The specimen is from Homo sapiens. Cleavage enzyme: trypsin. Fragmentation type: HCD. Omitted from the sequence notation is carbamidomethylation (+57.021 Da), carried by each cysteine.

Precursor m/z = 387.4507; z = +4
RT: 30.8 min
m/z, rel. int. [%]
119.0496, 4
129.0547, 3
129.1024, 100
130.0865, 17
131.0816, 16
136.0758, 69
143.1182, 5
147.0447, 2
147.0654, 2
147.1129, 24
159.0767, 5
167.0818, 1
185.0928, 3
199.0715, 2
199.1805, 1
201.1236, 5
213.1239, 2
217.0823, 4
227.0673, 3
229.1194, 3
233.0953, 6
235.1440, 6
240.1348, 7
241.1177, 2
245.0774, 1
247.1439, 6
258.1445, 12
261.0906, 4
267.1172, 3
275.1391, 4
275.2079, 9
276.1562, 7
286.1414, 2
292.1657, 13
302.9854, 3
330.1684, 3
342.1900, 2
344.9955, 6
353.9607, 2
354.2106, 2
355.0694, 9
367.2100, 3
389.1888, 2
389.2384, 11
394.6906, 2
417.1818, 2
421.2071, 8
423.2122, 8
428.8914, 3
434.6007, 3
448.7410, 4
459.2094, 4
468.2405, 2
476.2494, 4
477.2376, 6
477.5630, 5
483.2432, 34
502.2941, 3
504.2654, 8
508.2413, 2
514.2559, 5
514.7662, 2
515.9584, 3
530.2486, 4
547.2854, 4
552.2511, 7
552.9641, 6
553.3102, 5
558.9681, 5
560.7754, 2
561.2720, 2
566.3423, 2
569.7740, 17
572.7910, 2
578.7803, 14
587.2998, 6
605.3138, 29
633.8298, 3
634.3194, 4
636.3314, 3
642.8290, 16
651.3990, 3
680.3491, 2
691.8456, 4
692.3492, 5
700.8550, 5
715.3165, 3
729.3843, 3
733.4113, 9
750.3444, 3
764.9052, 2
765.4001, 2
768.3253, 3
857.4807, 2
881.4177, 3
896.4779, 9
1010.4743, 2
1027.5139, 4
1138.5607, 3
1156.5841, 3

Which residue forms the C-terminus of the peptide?
K, lysine.

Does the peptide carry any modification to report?
Negative.

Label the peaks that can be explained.
| m/z | ion |
|---|---|
| 147.1129 | y1+ |
| 276.1562 | y2+ |
| 389.2384 | y3+ |
| 504.2654 | y4+ |
| 605.3138 | y5+ |
| 733.4113 | y6+ |
| 367.2100 | y6++ |
| 896.4779 | y7+ |
| 448.7410 | y7++ |
| 1027.5139 | y8+ |
| 514.2559 | y8++ |
| 578.7803 | y9++ |
| 642.8290 | y10++ |
| 428.8914 | y10+++ |
| 483.2432 | y11+++ |
| 636.3314 | b10++ |
| 700.8550 | b11++ |
| 129.1024 | y1-H2O+ |
| 130.0865 | y1-NH3+ |
| 258.1445 | y2-H2O+ |
| 587.2998 | y5-H2O+ |
| 1010.4743 | y8-NH3+ |
| 1138.5607 | y9-H2O+ |
| 569.7740 | y9-H2O++ |
| 633.8298 | y10-H2O++ |
| 634.3194 | y10-NH3++ |
| 691.8456 | b11-H2O++ |
| 235.1440 | a2+ |
| 199.0715 | int TD-H2O |
| 201.1236 | int DL-CO |
| 217.0823 | int TD |
| 229.1194 | int DL |
| 233.0953 | int EM-CO |
| 261.0906 | int EM |
| 292.1657 | int YK |
| 330.1684 | int TDL |
| 389.1888 | int KEM |
| 421.2071 | int YKE |
| 459.2094 | int TDLE |
| 508.2413 | int YKTD |
| 552.2511 | int YKEM |
| 136.0758 | imm Y |
| 692.3492 | b11-H2O++ isotope |

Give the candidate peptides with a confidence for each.
VYKEMYKTDLEK
Match confidence: firm, 99%

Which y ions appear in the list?
y1, y2, y3, y4, y5, y6, y7, y8, y9, y10 and y11.

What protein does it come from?
Annexin A2 (ANXA2, P07355), residues 146 to 157; the same sequence is also encoded elsewhere (other genes: 1).